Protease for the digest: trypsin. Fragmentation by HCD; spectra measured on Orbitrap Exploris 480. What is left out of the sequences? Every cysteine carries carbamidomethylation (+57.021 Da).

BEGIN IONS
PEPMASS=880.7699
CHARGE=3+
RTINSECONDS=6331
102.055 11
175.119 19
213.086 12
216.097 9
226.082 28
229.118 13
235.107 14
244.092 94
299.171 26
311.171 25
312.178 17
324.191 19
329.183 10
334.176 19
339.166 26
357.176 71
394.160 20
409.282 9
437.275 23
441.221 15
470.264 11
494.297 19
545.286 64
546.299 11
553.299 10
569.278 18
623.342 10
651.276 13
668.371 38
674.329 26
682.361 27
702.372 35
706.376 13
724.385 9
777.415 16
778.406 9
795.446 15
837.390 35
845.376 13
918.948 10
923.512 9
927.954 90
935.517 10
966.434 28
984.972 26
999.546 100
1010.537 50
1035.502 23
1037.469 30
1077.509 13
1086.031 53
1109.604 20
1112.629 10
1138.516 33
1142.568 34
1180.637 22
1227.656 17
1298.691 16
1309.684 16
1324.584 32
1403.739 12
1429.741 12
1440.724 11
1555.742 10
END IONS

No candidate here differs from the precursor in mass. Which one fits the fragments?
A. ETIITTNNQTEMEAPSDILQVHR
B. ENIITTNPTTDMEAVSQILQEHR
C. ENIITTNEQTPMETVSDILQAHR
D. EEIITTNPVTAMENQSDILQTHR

B
Ion matches (b and y): 2 for A, 21 for B, 10 for C and 2 for D.

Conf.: very strong
Peak identities:
175.12 y1
312.18 y2
441.22 y3
569.28 y4
682.36 y5
795.45 y6
923.51 y7
1010.54 y8
1109.60 y9
1180.64 y10
1309.68 y11
1440.72 y12
1555.74 y13
927.95 y16++
984.97 y17++
1035.50 y18++
1086.03 y19++
1142.57 y20++
244.09 b2
357.18 b3
470.26 b4
546.30 y9-H2O++
918.95 y16-H2O++
1077.51 y19-NH3++
226.08 b2-H2O
339.17 b3-H2O
553.30 b5-H2O
102.06 a1
216.10 a2
329.18 a3